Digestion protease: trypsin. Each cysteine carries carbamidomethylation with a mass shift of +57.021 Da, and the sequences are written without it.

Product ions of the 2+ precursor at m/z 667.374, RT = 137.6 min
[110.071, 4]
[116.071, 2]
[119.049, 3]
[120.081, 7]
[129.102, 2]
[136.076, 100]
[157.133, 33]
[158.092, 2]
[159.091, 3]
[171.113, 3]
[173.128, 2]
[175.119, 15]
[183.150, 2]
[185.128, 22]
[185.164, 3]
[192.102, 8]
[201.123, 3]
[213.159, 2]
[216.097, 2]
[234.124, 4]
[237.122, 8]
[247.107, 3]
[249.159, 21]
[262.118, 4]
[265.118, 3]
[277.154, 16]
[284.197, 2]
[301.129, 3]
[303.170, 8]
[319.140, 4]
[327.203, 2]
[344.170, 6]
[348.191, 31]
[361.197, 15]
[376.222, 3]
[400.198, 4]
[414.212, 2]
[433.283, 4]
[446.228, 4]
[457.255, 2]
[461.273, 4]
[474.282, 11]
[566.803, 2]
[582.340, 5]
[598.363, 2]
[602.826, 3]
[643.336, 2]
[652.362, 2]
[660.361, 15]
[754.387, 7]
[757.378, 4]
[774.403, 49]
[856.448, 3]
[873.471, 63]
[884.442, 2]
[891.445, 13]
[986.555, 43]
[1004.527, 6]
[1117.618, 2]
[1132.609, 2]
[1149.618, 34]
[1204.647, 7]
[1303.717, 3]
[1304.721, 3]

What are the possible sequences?
ALYLVNWIWR - firm

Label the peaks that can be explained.
imm(Y) at 136.076, y6 at 873.471, y5 at 774.403, y7 at 986.555, y8 at 1149.618, a2 at 157.133, b3 at 348.191, b2 at 185.128, LY-CO internal at 249.159, LY internal at 277.154, y2 at 361.197, y4 at 660.361, y1 at 175.119, y3 at 474.282, y2-NH3 at 344.170, b4 at 461.273, y5-NH3 at 757.378, a4 at 433.283, VNW internal at 400.198, imm(W) at 159.091, LV-CO internal at 185.164, y6-NH3 at 856.448, NW internal at 301.129, YLV internal at 376.222, NWI internal at 414.212, y3-NH3 at 457.255, LVN internal at 327.203, y8-NH3 2+ at 566.803, y1-NH3 at 158.092, y4-NH3 at 643.336, LV internal at 213.159
Probable co-eluting peptide: YTNFGIVSLIHGDFFIR (3+, m/z 667.02): b2 at 265.118, y4 at 582.340, y6 at 754.387, y7 at 891.445, y8 at 1004.527, y9 at 1117.618, y10 at 1204.647, y11 at 1303.717